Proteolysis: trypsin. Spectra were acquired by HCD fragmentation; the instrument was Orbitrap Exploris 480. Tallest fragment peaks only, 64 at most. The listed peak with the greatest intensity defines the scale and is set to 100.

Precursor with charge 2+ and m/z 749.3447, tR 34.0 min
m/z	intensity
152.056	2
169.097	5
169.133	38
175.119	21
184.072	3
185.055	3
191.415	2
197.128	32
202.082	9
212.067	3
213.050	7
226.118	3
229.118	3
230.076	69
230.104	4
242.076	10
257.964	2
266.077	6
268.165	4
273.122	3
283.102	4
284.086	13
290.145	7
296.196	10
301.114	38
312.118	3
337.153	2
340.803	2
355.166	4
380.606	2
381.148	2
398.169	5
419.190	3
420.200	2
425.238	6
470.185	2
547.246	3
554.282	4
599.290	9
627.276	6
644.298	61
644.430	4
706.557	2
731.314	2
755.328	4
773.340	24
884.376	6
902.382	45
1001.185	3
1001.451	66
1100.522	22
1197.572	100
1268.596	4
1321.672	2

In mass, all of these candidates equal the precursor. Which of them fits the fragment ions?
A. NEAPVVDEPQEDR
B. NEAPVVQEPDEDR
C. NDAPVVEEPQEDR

It is C, NDAPVVEEPQEDR. Matching the b and y ions to the spectrum gives 6 for A, 3 for B and 14 for C.

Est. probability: 99%
Ions assigned: 169.097 internal AP, 169.133 internal PV-CO, 175.119 y1, 197.128 internal PV, 202.082 a2, 212.067 b2-H2O, 213.050 b2-NH3, 226.118 internal PQ, 229.118 internal VE, 230.076 b2, 268.165 internal APV, 273.122 a3, 283.102 b3-H2O, 284.086 b3-NH3, 290.145 y2, 296.196 internal PVV, 301.114 b3, 398.169 b4, 419.190 y3, 425.238 internal PVVE, 470.185 internal PQED, 547.246 y4, 554.282 internal PVVEE, 599.290 y10^2+, 627.276 y5-NH3, 644.298 y5, 755.328 y6-H2O, 773.340 y6, 884.376 y7-H2O, 902.382 y7, 1001.451 y8, 1100.522 y9, 1197.572 y10